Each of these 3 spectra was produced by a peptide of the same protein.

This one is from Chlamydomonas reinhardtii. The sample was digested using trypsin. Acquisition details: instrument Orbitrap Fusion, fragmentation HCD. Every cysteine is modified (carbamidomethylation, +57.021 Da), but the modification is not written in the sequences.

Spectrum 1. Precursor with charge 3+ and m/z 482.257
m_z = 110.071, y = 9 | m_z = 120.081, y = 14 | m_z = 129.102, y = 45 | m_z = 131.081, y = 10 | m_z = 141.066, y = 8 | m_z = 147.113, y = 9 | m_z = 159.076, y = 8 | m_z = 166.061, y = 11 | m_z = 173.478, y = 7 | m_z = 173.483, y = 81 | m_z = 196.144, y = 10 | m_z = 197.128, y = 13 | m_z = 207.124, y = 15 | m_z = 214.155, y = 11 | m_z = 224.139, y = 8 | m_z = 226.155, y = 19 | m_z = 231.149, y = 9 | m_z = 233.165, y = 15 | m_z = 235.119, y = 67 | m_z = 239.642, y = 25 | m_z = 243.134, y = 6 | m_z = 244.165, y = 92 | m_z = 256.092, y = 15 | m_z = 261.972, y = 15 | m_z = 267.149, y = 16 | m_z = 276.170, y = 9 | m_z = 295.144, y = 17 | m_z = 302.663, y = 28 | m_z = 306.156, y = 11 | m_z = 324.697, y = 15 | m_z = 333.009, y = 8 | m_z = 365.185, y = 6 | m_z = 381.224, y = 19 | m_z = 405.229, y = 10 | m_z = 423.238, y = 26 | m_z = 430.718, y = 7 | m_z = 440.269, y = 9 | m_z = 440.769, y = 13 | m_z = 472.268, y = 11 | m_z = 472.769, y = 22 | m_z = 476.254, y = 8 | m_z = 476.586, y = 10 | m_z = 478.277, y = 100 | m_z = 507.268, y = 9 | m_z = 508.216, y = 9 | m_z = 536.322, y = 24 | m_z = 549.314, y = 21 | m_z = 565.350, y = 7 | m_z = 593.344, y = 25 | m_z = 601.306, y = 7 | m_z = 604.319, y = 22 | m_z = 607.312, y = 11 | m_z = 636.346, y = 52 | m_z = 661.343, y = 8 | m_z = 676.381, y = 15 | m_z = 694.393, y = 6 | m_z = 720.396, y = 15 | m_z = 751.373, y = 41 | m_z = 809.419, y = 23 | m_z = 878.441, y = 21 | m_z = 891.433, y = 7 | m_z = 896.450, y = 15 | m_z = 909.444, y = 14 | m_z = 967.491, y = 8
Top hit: KFFLGTDSAPHPK
Posterior probability: 99%
Annotation: H immonium (110.07), F immonium (120.08), y1-H2O (129.10), internal GT-CO (131.08), internal GT-H2O (141.07), y1 (147.11), internal GT (159.08), internal PH-CO (207.12), y2-H2O (226.16), internal PH (235.12), y4 2+ (239.64), y2 (244.17), internal FF-CO (267.15), b2 (276.17), internal FF (295.14), internal APH (306.16), y3 (381.22), b3-H2O (405.23), b3 (423.24), p-H2O 3+ (476.25), p-NH3 3+ (476.59), y4 (478.28), b4 (536.32), y5 (549.31), a5 (565.35), b5 (593.34), b11 2+ (601.31), y6 (636.35), b6-H2O (676.38), b6 (694.39), y7 (751.37), b7 (809.42), b8-H2O (878.44), y9-H2O (891.43), b8 (896.45), y9 (909.44), b9 (967.49)

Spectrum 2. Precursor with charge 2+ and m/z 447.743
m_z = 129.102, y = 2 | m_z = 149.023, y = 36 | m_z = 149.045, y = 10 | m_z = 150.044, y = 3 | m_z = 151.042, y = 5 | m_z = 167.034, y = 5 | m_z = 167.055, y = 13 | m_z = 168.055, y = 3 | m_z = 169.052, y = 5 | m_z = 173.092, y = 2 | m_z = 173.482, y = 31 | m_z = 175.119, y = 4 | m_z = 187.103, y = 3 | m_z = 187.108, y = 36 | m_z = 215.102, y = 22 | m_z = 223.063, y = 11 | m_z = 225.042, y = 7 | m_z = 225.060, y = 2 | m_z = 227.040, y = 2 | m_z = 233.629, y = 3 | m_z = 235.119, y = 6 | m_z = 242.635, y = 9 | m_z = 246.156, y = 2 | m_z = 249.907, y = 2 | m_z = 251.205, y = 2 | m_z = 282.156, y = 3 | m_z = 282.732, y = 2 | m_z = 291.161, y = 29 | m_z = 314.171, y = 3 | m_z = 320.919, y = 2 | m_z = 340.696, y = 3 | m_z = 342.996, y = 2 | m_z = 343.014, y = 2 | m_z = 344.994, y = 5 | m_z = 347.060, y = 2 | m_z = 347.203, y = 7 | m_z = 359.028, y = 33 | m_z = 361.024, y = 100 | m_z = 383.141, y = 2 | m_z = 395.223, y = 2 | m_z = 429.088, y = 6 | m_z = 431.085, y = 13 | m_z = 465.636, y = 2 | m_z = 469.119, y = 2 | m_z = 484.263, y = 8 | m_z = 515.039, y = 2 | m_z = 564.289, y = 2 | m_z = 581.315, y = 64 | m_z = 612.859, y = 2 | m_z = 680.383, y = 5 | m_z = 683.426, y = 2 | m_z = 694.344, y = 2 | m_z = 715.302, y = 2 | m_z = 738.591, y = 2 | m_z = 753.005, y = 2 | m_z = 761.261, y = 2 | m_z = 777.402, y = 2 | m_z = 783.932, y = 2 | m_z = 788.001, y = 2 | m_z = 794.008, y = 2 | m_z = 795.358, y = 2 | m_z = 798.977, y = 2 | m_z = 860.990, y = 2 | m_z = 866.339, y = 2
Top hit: DVVPHTAR
Posterior probability: 99%
Annotation: y1 (175.12), a2 (187.11), b2 (215.10), y4-H2O 2+ (233.63), y4 2+ (242.64), y2 (246.16), y5-H2O 2+ (282.16), y5 2+ (291.16), b3 (314.17), y6 2+ (340.70), y3 (347.20), y4 (484.26), y5-NH3 (564.29), y5 (581.32), y6 (680.38)

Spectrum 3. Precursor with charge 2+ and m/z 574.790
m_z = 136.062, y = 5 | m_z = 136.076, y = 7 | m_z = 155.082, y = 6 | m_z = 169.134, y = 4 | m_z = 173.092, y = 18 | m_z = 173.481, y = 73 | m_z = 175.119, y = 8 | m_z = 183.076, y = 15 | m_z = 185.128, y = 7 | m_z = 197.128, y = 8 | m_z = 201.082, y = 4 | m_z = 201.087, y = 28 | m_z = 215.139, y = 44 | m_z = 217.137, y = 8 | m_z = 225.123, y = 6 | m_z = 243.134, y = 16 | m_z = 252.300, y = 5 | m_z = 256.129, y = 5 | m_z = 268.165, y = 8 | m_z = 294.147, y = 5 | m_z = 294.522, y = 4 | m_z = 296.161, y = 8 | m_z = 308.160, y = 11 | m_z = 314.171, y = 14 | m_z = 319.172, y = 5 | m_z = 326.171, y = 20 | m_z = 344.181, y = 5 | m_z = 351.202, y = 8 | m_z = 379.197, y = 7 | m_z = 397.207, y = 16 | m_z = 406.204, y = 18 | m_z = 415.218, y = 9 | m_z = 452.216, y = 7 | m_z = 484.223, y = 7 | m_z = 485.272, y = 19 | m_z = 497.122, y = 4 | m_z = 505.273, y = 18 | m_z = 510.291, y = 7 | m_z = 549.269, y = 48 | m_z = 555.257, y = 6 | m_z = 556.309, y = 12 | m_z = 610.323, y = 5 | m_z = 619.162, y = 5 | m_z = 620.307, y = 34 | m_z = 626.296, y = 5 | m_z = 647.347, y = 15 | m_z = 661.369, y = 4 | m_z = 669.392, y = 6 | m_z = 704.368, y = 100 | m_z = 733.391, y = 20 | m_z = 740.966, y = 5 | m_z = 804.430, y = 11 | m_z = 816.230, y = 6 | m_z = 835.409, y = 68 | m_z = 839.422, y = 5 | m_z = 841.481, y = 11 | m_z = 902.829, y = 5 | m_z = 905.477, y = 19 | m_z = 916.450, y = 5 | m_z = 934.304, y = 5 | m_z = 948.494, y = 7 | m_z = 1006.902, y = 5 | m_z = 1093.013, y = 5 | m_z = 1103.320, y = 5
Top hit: EAIMGAAVSGSR
Posterior probability: 99%
Annotation: a2 (173.09), y1 (175.12), b2-H2O (183.08), b2 (201.09), b3-H2O (296.16), b3 (314.17), y3 (319.17), y4 (406.20), b5-H2O (484.22), y5 (505.27), b6-H2O (555.26), b7-H2O (626.30), y7 (647.35), y8 (704.37), y9 (835.41), y10 (948.49)
Likely also present: EITALAPSAM[Oxidation]K, charge 2, m/z 574.30; its peaks: b2 (243.13), y2 (294.15), b3 (344.18), b4 (415.22), y4 (452.22), y5 (549.27), y6 (620.31), y7 (733.39), y8 (804.43), y9 (905.48)

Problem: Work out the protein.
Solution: Dihydroorotase, mitochondrial (CHLRE_11g467550v5, A0A2K3D822).

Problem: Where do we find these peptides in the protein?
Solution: DVVPHTAR (71-78), EAIMGAAVSGSR (275-286), KFFLGTDSAPHPK (287-299).

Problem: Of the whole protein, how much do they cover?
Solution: They cover 33 of 390 residues (8%).